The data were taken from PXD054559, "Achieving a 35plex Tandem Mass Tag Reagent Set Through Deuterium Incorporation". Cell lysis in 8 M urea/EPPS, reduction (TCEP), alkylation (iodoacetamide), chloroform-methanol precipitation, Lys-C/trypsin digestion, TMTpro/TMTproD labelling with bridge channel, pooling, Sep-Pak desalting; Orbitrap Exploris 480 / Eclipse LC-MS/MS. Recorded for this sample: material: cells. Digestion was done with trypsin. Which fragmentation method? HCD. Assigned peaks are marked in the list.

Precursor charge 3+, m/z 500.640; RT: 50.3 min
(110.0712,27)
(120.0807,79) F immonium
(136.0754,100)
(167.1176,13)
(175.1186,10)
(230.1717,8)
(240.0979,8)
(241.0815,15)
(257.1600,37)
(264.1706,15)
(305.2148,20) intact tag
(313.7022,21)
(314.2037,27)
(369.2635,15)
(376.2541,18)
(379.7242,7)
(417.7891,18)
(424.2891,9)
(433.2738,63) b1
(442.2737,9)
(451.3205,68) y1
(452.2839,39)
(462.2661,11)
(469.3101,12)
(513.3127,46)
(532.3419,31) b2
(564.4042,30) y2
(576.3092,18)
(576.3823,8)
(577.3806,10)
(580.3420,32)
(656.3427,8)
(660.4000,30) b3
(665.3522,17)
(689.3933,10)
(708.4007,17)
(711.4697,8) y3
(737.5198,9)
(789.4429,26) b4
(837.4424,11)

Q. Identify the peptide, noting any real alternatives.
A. (tmtpro)-QVQEFLK(tmtpro) 99%

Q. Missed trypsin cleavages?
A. Zero missed sites.

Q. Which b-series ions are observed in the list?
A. b1, b2, b3 and b4.